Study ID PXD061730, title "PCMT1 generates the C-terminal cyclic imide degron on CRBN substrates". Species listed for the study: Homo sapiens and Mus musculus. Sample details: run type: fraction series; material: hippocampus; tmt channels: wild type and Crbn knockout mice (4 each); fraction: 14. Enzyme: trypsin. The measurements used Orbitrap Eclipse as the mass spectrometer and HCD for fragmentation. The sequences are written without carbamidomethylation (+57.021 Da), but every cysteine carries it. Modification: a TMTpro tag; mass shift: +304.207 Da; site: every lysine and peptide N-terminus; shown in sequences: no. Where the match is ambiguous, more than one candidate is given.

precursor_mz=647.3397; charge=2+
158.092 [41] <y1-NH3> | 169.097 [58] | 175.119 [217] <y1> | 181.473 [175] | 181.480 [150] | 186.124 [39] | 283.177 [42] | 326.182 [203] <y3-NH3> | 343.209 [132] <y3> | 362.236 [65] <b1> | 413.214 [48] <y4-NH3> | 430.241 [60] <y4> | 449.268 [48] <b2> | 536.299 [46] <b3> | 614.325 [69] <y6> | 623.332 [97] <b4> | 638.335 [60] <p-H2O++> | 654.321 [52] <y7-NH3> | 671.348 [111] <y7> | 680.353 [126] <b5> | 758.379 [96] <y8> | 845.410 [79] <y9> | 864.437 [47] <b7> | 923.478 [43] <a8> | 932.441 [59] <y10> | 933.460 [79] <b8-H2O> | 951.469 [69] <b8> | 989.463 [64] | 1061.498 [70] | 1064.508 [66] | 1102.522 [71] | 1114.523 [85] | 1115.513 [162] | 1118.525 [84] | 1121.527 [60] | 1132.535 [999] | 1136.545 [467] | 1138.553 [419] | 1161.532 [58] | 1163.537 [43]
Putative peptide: GSSSGPSSPAR
Confidence in the match: 99%
Modified residues: only the fixed ones | Chemical formula: C46[13C]7H89N15[15N]2O20 | Theoretical neutral mass: 1292.6645 Da | Backbone bonds with an ion: 8 of 10 | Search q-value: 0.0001